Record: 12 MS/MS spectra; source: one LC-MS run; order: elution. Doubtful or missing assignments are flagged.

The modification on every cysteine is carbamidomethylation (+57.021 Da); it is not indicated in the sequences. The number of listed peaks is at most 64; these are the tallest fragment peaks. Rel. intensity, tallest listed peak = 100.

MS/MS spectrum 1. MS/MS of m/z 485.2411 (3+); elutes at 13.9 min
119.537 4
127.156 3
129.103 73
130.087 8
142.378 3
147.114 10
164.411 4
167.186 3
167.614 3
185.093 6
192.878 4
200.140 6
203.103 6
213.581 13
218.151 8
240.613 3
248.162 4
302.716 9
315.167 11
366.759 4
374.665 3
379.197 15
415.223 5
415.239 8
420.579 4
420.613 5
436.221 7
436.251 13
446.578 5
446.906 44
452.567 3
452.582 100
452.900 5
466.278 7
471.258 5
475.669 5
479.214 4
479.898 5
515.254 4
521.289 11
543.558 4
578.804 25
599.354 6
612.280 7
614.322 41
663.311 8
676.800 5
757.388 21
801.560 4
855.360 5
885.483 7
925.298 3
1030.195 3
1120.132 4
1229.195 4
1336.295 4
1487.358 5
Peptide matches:
1. KADGVKPQTNS[Phospho]TK (confidence 0.55)
2. KADGVKPQT[Phospho]NSTK (confidence 0.45)
Same sequence; the site is what is uncertain.
Peak labels, taking the likeliest candidate: y1 = 147.114 | y2 = 248.162 | y7 = 855.360 | y12 2+ = 663.311 | b2 = 200.140 | b3 = 315.167 | b5 = 471.258 | b6 = 599.354 | y1-H2O = 129.103 | y1-NH3 = 130.087 | y7-H3PO4 = 757.388 | y7-H3PO4 2+ = 379.197 | y8-H3PO4 = 885.483 | y10-H3PO4 2+ = 521.289 | y11-H3PO4 2+ = 578.804 | y12-H3PO4 2+ = 614.322 | parent-H3PO4 3+ = 452.582

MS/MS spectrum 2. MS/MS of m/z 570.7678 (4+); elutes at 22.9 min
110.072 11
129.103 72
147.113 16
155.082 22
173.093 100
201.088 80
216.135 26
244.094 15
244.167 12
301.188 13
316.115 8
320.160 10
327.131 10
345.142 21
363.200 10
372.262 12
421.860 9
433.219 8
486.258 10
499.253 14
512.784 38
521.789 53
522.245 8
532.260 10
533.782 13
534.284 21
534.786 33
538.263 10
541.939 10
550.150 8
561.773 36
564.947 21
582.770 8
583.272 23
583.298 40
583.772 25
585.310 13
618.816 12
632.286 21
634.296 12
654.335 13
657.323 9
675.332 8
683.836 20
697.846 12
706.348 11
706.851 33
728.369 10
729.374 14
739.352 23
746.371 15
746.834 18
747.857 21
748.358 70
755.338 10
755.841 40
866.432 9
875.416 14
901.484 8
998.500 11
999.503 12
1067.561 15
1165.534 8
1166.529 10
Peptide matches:
1. KGEGTTTAEAAPAT[Phospho]GSKPDEPGK (confidence 0.45)
2. KGEGTTTAEAAPATGS[Phospho]KPDEPGK (confidence 0.45)
Same sequence; the site is what is uncertain.
Peak labels, taking the likeliest candidate: y1 = 147.113 | y3 = 301.188 | y12 2+ = 632.286 | y12 3+ = 421.860 | b7 = 675.332 | b8 = 746.371 | b9 = 875.416 | y1-H2O = 129.103 | y10-H3PO4 2+ = 499.253 | y12-H3PO4 2+ = 583.298 | y13-H3PO4 2+ = 618.816 | y14-H3PO4 2+ = 654.335 | b7-H2O = 657.323

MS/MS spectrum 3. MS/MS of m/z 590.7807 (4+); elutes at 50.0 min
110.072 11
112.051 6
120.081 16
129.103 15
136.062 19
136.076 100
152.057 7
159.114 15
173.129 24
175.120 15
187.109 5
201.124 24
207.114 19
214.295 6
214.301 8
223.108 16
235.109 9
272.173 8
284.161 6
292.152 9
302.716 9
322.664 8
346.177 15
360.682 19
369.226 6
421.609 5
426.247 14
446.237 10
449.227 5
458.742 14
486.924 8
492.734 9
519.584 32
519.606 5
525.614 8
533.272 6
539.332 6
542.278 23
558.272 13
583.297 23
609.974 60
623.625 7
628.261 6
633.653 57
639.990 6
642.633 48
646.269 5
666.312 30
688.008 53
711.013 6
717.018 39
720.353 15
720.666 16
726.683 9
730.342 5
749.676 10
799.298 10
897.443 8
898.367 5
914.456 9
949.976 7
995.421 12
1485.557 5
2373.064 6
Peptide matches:
1. LSYAGGRPPSYAGS[Phospho]PVHHAAER (confidence 0.70)
2. LSYAGGRPPS[Phospho]YAGSPVHHAAER (confidence 0.20)
Same sequence; the site is what is uncertain.
Peak labels, taking the likeliest candidate: y1 = 175.120 | y4 = 446.237 | y5 = 583.297 | y5 2+ = 292.152 | y6 = 720.353 | y6 2+ = 360.682 | y8 2+ = 458.742 | y17 3+ = 623.625 | y18 3+ = 642.633 | y19 3+ = 666.312 | y20 3+ = 720.666 | y21 3+ = 749.676 | b2 = 201.124 | y18-H3PO4 2+ = 914.456 | y19-H3PO4 2+ = 949.976 | b3-H2O = 346.177 | a2 = 173.129 | int YA-CO = 207.114 | int YA = 235.109 | H immonium = 110.072 | Y immonium = 136.076

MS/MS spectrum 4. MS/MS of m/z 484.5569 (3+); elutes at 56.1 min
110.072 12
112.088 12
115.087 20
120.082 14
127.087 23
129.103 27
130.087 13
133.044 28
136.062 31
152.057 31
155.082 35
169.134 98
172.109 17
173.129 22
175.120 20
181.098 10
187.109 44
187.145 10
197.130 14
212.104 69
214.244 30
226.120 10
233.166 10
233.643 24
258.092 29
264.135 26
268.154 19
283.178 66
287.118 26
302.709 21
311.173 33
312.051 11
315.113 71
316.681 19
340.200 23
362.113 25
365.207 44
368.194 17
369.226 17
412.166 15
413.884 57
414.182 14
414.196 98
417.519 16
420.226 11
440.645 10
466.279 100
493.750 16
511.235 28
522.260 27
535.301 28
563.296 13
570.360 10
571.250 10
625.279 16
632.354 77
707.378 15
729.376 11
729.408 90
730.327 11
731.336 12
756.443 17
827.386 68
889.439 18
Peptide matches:
1. GGPVGPCPPS[Phospho]PPPR (confidence 0.99)
Modified residues: phosphorylation on S10
Chemical formula: C60H95N18O20PS
Theoretical neutral mass: 1450.6428 Da
Order taken from the database: G1-P3, P6-C7, P9-S10
Peak labels: y1 = 175.120 | y3 = 369.226 | y4 = 466.279 | y4 2+ = 233.643 | y6 = 730.327 | y7 = 827.386 | y7 2+ = 414.196 | y10 2+ = 571.250 | b3 = 212.104 | b4 = 311.173 | b5 = 368.194 | b7 = 625.279 | y5-H3PO4 = 535.301 | y5-H3PO4 2+ = 268.154 | y6-H3PO4 = 632.354 | y6-H3PO4 2+ = 316.681 | y7-H3PO4 = 729.408 | y7-H3PO4 2+ = 365.207 | y8-H3PO4 = 889.439 | y9-H3PO4 2+ = 493.750 | y10-H3PO4 2+ = 522.260 | a4 = 283.178 | a5 = 340.200 | int GP-CO = 127.087 | int GP = 155.082 | int PV-CO = 169.134 | int PV = 197.130 | int PC = 258.092 | int GPC = 315.113 | int PPS[Phospho] = 362.113 | int GPCP = 412.166 | int VGPC = 414.182 | int PVGPC = 511.235 | R-NH3 immonium = 112.088 | C(cam) immonium = 133.044

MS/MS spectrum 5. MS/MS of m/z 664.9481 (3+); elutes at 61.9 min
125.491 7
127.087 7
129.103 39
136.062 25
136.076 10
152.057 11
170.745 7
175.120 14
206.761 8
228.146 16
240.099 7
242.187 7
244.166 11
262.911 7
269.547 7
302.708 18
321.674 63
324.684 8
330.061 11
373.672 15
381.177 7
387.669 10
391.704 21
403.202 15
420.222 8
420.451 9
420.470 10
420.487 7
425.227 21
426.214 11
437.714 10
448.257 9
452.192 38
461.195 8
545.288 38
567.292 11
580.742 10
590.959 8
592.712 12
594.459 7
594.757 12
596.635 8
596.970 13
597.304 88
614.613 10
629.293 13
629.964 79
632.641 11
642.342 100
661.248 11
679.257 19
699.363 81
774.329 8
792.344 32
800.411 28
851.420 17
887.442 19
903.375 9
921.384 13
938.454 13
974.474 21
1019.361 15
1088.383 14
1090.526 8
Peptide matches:
1. RAS[Phospho]QSS[Phospho]LESSTGPPCIR (confidence 0.45)
2. RAS[Phospho]QS[Phospho]SLESSTGPPCIR (confidence 0.35)
3. RASQS[Phospho]S[Phospho]LESSTGPPCIR (confidence 0.15)
Same sequence; the site is what is uncertain.
Peak labels, taking the likeliest candidate: y1 = 175.120 | y4 = 545.288 | y5 = 642.342 | y5 2+ = 321.674 | y6 = 699.363 | y7 = 800.411 | y8 = 887.442 | y9 = 974.474 | b2 = 228.146 | b8 = 1019.361 | y7-H2O 2+ = 391.704 | b4-H3PO4 = 425.227 | b6-H3PO4 = 679.257 | b7-H3PO4 = 792.344 | b8-H3PO4 = 921.384 | b8-H3PO4 2+ = 461.195 | b9-H2O = 1088.383

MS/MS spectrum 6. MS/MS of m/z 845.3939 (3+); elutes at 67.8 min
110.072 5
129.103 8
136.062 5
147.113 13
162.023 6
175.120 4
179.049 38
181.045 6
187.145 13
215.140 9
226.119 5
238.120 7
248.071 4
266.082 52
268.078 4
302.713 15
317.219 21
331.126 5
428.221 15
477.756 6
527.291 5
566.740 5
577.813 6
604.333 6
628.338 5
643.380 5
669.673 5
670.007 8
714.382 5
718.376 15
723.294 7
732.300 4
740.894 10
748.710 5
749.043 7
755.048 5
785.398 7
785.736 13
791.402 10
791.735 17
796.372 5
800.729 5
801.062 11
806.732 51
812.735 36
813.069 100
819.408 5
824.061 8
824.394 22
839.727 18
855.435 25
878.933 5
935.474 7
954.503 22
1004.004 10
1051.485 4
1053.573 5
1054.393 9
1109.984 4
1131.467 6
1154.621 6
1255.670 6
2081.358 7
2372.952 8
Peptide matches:
1. S[Phospho]SSSVHLM[Oxidation]EPQTTVVHNATDGIK (confidence 0.30)
2. SS[Phospho]SSVHLM[Oxidation]EPQTTVVHNATDGIK (confidence 0.25)
3. SSSS[Phospho]VHLM[Oxidation]EPQTTVVHNATDGIK (confidence 0.20)
4. SSS[Phospho]SVHLM[Oxidation]EPQTTVVHNATDGIK (confidence 0.20)
Same sequence; the site is what is uncertain.
Peak labels, taking the likeliest candidate: y1 = 147.113 | y3 = 317.219 | y6 = 604.333 | y7 = 718.376 | y8 = 855.435 | y8 2+ = 428.221 | y9 = 954.503 | y9 2+ = 477.756 | y10 = 1053.573 | y10 2+ = 527.291 | y11 = 1154.621 | y11 2+ = 577.813 | y12 = 1255.670 | y12 2+ = 628.338 | y14 2+ = 740.894 | y16 2+ = 878.933 | y17 2+ = 935.474 | y18 2+ = 1004.004 | b9 = 1054.393 | y1-H2O = 129.103 | b4-H3PO4 = 331.126 | b13-H2O 2+ = 732.300 | parent-H3PO4 3+ = 812.735 | parent-CH4SO 3+ = 824.061 | parent-NH3 3+ = 839.727 | H immonium = 110.072 | parent-H3PO4 3+ M+1 = 813.069 | parent-CH4SO 3+ M+1 = 824.394

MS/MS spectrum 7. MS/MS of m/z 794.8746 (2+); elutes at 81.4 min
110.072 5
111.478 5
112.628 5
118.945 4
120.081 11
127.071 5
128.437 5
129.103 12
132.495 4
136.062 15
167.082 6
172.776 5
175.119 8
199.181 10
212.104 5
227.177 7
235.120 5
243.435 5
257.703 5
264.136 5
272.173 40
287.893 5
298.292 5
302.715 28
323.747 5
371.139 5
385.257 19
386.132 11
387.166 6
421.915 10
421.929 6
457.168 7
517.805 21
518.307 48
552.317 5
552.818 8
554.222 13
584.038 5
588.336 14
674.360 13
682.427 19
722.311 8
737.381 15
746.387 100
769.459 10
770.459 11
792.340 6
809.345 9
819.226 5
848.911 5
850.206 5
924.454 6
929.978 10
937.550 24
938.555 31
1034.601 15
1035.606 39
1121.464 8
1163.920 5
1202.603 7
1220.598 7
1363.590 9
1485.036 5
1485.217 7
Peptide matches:
1. GSDGAS[Phospho]PPASPSIIPR (confidence 0.99)
Modified residues: phosphorylation on S6
Chemical formula: C64H106N19O26P
Theoretical neutral mass: 1587.7294 Da
Order taken from the database: G1-S6, P8-A9, P11-I13
Peak labels: y1 = 175.119 | y2 = 272.173 | y3 = 385.257 | y6 = 682.427 | y7 = 769.459 | y9 = 937.550 | y10 = 1034.601 | y10 2+ = 517.805 | y11-H3PO4 2+ = 552.317 | b6-H3PO4 = 457.168 | b7-H3PO4 = 554.222 | b9-H3PO4 = 722.311 | b10-H3PO4 = 809.345

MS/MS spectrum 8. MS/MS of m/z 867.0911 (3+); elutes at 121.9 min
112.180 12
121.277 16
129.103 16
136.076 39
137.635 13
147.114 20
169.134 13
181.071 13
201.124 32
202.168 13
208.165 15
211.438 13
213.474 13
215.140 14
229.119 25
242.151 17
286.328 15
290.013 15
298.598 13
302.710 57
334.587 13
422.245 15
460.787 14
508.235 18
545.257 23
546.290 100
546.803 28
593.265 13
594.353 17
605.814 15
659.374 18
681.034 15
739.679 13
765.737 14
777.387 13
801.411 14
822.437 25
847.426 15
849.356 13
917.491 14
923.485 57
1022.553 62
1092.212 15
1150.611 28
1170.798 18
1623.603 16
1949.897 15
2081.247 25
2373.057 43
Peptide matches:
1. DLTQSPEVS[Phospho]PTTIQVTYLPSSQK (confidence 0.70)
2. DLTQSPEVSPT[Phospho]TIQVTYLPSSQK (confidence 0.05)
3. DLTQSPEVSPTT[Phospho]IQVTYLPSSQK (confidence 0.05)
4. DLTQS[Phospho]PEVSPTTIQVTYLPSSQK (confidence 0.05)
Same sequence; the site is what is uncertain.
Peak labels, taking the likeliest candidate: y1 = 147.114 | y5 = 546.290 | y6 = 659.374 | y7 = 822.437 | y8 = 923.485 | y9 = 1022.553 | y10 = 1150.611 | b2 = 229.119 | b5 = 545.257 | y1-H2O = 129.103 | a2 = 201.124 | int LT = 215.140 | int IQ = 242.151 | Y immonium = 136.076

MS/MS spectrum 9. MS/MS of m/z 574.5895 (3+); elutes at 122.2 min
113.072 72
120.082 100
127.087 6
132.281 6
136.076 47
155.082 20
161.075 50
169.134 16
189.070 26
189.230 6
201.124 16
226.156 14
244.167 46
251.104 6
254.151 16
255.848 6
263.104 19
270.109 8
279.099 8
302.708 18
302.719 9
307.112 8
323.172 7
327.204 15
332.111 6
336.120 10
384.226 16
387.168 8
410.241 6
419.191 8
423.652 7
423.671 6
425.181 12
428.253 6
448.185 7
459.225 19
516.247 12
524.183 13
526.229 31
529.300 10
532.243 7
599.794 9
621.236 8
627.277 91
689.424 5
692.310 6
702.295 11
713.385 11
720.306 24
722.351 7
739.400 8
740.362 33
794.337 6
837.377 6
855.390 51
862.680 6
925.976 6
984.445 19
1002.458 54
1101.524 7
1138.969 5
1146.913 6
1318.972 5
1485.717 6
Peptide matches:
1. GMYDGPVFDLTTT[Phospho]PK (confidence 0.99)
Modified residues: phosphorylation on T13
Chemical formula: C74H113N16O27PS
Theoretical neutral mass: 1720.7419 Da
Order taken from the database: G1-M2, Y3-G5, P14-K15
Peak labels: y2 = 244.167 | y3 = 425.181 | y4 = 526.229 | y5 = 627.277 | y6 = 740.362 | y7 = 855.390 | y8 = 1002.458 | y9 = 1101.524 | y10 2+ = 599.794 | b2 = 189.070 | b5 = 524.183 | b6 = 621.236 | b7 = 720.306 | y2-H2O = 226.156 | y3-H3PO4 = 327.204 | y4-H3PO4 = 428.253 | y5-H3PO4 = 529.300 | y6-H2O = 722.351 | y7-H2O = 837.377 | y7-H2O 2+ = 419.191 | y8-H2O = 984.445 | b7-H2O = 702.295 | a2 = 161.075 | a7 = 692.310 | int GP-CO = 127.087 | int GP = 155.082 | int YD-CO = 251.104 | int GPV = 254.151 | int FD = 263.104 | int DGP = 270.109 | int YD = 279.099 | int YDG = 336.120 | int PVFD = 459.225 | F immonium = 120.082 | Y immonium = 136.076

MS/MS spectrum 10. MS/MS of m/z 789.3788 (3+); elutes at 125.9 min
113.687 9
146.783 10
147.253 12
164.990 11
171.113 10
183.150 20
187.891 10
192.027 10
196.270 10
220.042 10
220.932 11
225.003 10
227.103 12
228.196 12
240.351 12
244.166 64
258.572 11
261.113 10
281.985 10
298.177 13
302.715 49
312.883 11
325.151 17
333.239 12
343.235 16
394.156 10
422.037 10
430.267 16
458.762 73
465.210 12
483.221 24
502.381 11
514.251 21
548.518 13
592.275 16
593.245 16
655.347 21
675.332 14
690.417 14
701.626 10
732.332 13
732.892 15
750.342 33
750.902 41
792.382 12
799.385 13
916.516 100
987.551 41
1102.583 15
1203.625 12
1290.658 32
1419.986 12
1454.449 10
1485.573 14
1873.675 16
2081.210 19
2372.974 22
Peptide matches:
1. S[Phospho]APSSAPSTPLSTDAPEFLSVPK (confidence 0.30)
2. SAPS[Phospho]SAPSTPLSTDAPEFLSVPK (confidence 0.25)
3. SAPSS[Phospho]APSTPLSTDAPEFLSVPK (confidence 0.20)
4. SAPSSAPST[Phospho]PLSTDAPEFLSVPK (confidence 0.10)
Same sequence; the site is what is uncertain.
Peak labels, taking the likeliest candidate: y2 = 244.166 | y3 = 343.235 | y4 = 430.267 | y6 = 690.417 | y8 = 916.516 | y8 2+ = 458.762 | y9 = 987.551 | y10 = 1102.583 | y11 = 1203.625 | y12 = 1290.658 | y14 2+ = 750.902 | b4-H3PO4 = 325.151 | b6-H3PO4 = 483.221 | int PE = 227.103 | int PLS = 298.177 | int PLSTD = 514.251

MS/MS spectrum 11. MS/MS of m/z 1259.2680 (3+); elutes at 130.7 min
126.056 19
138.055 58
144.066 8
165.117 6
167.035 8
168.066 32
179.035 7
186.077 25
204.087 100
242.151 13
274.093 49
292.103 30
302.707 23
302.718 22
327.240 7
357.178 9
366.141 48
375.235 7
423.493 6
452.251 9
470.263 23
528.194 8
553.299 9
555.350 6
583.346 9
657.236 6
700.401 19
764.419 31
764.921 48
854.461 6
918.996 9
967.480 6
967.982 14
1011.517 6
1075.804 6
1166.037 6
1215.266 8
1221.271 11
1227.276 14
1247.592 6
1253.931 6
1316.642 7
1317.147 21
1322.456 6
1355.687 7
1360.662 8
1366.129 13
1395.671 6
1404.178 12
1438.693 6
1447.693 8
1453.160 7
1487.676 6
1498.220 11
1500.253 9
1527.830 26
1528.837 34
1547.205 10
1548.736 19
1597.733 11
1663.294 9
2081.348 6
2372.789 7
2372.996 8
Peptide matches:
1. IGALDLTTSSSPTTTTQS[Phospho]PAAS[Phospho]PPPHTGQIPLDLSR (confidence 0.30)
2. IGALDLTTSSS[Phospho]PTTTTQSPAAS[Phospho]PPPHTGQIPLDLSR (confidence 0.05)
Same sequence; the site is what is uncertain.
Peak labels, taking the likeliest candidate: y3 = 375.235 | y6 = 700.401 | y14 = 1527.830 | y14 2+ = 764.419 | y18 2+ = 967.480 | b3 = 242.151 | b5 = 470.263 | b6 = 583.346 | y25-H3PO4 2+ = 1316.642 | y28-NH3 2+ = 1487.676 | b5-H2O = 452.251 | b9-H2O = 854.461 | a6 = 555.350 | y14 2+ M+1 = 764.921 | y14 M+1 = 1528.837

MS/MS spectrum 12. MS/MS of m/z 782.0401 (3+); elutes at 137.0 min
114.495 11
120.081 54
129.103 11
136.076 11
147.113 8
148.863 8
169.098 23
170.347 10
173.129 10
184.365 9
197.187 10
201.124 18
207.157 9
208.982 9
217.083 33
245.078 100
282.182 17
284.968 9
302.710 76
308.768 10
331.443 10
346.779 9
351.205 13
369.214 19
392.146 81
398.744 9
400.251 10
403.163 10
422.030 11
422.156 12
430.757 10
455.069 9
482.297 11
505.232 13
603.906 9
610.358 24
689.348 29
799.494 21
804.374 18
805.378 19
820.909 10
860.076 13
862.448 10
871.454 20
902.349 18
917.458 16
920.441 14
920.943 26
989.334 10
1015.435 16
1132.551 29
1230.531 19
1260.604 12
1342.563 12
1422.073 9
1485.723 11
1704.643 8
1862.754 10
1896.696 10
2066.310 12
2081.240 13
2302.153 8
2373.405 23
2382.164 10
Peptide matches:
1. DEFLPALSLQSGALDGSSES[Phospho]LK (confidence 0.35)
2. DEFLPALSLQSGALDGSS[Phospho]ESLK (confidence 0.30)
3. DEFLPALSLQSGALDGS[Phospho]SESLK (confidence 0.25)
Same sequence; the site is what is uncertain.
Peak labels, taking the likeliest candidate: y1 = 147.113 | y8 = 902.349 | y9 = 1015.435 | y12 = 1230.531 | y18 2+ = 920.441 | b2 = 245.078 | b3 = 392.146 | b4 = 505.232 | y1-H2O = 129.103 | y7-H3PO4 = 689.348 | y8-H3PO4 = 804.374 | y9-H3PO4 = 917.458 | y12-H3PO4 = 1132.551 | y13-H3PO4 = 1260.604 | y18-H3PO4 2+ = 871.454 | a2 = 217.083 | int PA = 169.098 | int LS-CO = 173.129 | int LS = 201.124 | int LPA = 282.182 | int PALS = 369.214 | int PALSL = 482.297 | int PALSLQ = 610.358 | F immonium = 120.081 | y8-H3PO4 M+1 = 805.378 | y18 2+ M+1 = 920.943

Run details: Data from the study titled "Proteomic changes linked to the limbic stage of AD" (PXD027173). Derived from Homo sapiens. Cryostat sections lysed in SDS/DTT, alkylated, ethanol precipitated; lysines chemically acetylated with NAS-d3 for global/acetylome, or Fe(III)-IMAC phosphopeptide enrichment; tryptic digestion; nanoLC C18 on Q Exactive HF-X, top20 or top15 DDA. Sample conditions: material: brain tissue, perirhinal cortex; clinical group: Alzheimer's disease (Braak stage III-IV); extract: Fe(III)-IMAC phosphopeptide enrichment. Protein cleavage by trypsin. Frag. method: HCD.